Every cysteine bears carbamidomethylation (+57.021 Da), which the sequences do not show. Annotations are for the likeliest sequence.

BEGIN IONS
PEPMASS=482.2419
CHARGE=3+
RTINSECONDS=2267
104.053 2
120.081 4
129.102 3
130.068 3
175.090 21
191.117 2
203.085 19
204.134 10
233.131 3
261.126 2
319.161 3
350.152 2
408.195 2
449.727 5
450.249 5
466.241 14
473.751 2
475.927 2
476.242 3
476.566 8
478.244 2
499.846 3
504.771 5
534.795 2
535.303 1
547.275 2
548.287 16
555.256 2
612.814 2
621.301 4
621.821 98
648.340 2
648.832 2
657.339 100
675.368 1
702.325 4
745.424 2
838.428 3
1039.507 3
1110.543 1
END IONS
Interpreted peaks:
204.134 → y2
319.161 → y3
547.275 → y5
675.368 → y6
838.428 → y7
504.771 → y9 2+
548.287 → y10 2+
621.821 → y11 2+
657.339 → y12 2+
203.085 → b2
350.152 → b3
449.727 → b8 2+
621.301 → b11 2+
129.102 → y1-H2O
612.814 → y11-H2O 2+
648.340 → y12-H2O 2+
648.832 → y12-NH3 2+
175.090 → a2
476.242 → precursor-H2O 3+
476.566 → precursor-NH3 3+
104.053 → immonium M
120.081 → immonium F
Rank 1: MAFSGIYKLDDGK (confidence 99%)
Mods: none
Monoisotopic mass: 1443.7068 Da
Explained intensity: 85%
Residues the ladder does not order: G5-I6, L9-D10, G12-K13

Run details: Sample conditions: run type: standard. MS2 fragmentation method: HCD. Material: synthetic peptides.